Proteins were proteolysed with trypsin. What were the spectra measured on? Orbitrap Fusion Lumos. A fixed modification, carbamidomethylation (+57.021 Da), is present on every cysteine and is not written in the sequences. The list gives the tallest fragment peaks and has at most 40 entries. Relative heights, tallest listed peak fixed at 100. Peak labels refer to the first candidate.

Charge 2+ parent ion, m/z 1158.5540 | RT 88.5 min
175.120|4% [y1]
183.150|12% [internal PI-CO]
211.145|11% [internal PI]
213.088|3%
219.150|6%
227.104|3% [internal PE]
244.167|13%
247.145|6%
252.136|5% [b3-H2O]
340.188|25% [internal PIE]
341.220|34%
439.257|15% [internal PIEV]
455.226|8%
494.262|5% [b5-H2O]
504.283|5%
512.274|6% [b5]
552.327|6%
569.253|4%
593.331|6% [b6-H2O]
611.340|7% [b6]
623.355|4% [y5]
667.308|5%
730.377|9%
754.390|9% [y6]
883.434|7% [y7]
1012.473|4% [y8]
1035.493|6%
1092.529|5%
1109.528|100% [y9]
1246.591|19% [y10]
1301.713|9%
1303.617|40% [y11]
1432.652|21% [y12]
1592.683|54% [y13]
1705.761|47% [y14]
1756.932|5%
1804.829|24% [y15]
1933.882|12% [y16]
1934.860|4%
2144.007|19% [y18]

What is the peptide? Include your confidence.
{"ATPIEVLCEGHPEEMATYLR": "99%"}
Probably mixed in: FVTPDPDNKPLITFPEYPPK/2 at m/z 1158.10, with y2 (244.167) | b2 (247.145) | y3 (341.220) | y4 (504.283) | y6 (730.377) | y11 (1301.713)